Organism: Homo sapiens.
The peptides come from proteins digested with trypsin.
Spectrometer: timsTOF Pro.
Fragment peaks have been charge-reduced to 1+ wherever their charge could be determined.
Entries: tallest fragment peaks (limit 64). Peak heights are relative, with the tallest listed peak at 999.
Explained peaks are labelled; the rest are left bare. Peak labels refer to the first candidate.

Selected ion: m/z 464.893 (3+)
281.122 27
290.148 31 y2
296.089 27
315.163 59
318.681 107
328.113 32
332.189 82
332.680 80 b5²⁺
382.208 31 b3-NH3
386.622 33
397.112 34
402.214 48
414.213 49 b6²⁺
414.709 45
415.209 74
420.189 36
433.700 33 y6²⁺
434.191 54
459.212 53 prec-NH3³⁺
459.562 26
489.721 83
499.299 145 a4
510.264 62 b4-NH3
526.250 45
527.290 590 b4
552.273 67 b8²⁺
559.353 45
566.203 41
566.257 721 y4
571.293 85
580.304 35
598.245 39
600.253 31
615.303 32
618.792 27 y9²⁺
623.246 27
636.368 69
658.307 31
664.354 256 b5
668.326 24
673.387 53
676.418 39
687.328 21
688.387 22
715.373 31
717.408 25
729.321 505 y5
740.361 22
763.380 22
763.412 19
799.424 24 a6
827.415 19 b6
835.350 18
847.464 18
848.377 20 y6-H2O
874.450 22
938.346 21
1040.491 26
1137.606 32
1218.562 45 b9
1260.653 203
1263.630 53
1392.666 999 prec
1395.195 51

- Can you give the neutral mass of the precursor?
  Subtract 1.00728 from the m/z and multiply the result by 3: 1391.657 Da.

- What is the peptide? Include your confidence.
  RIEQHYFEDR, 99%

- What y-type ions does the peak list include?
  y2, y4, y5, y6 and y9.

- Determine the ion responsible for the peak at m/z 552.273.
  The peak at m/z 552.273 is b8²⁺: the first 8 residues (RIEQHYFE), charge 2+.

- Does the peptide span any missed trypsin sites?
  missed=1; after R1.

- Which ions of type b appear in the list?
  b4, b5, b6, b8 and b9.